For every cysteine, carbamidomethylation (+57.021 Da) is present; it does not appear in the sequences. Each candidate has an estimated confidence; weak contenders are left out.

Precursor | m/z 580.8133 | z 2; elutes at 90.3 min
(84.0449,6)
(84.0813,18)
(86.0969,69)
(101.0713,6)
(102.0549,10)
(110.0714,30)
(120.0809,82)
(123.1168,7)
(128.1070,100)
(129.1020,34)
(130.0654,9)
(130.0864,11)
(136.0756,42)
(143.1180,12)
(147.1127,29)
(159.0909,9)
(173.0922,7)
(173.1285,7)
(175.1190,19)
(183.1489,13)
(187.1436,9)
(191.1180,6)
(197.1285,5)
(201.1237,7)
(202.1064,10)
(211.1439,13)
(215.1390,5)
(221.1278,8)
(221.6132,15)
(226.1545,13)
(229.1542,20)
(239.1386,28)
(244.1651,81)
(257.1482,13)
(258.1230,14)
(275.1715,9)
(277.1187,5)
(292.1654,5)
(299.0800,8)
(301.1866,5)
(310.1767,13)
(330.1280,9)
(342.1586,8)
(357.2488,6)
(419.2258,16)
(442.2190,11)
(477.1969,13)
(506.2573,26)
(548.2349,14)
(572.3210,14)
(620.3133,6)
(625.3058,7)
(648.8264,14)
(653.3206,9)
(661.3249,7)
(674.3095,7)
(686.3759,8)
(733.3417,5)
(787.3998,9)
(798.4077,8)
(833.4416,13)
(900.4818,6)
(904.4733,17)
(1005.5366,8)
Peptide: [+42.0106]-LTAFEEAIPK
ID confidence: 0.80
Other possibilities: none close
Interpreted peaks: 84.0449 -> E-H2O immonium | 84.0813 -> K-NH3 immonium | 86.0969 -> L/I immonium | 102.0549 -> E immonium | 120.0809 -> F immonium | 128.1070 -> a(1) | 129.1020 -> y(1)-H2O | 130.0864 -> y(1)-NH3 | 147.1127 -> y(1) | 173.0922 -> int TA | 183.1489 -> int IP-CO | 211.1439 -> int IP | 226.1545 -> y(2)-H2O | 229.1542 -> a(2) | 239.1386 -> b(2)-H2O | 244.1651 -> y(2) | 257.1482 -> b(2) | 277.1187 -> int FE | 310.1767 -> b(3)-H2O | 330.1280 -> int EEA | 357.2488 -> y(3) | 477.1969 -> int AFEE | 686.3759 -> y(6) | 733.3417 -> b(6) | 833.4416 -> y(7) | 904.4733 -> y(8) | 1005.5366 -> y(9)

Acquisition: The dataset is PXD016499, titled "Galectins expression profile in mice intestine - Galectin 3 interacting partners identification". Source organism: Mus musculus. Experimental condition: strain: C57BL/6; material: jejunum enterocytes. Digestion protease: trypsin. Fragmentation by HCD.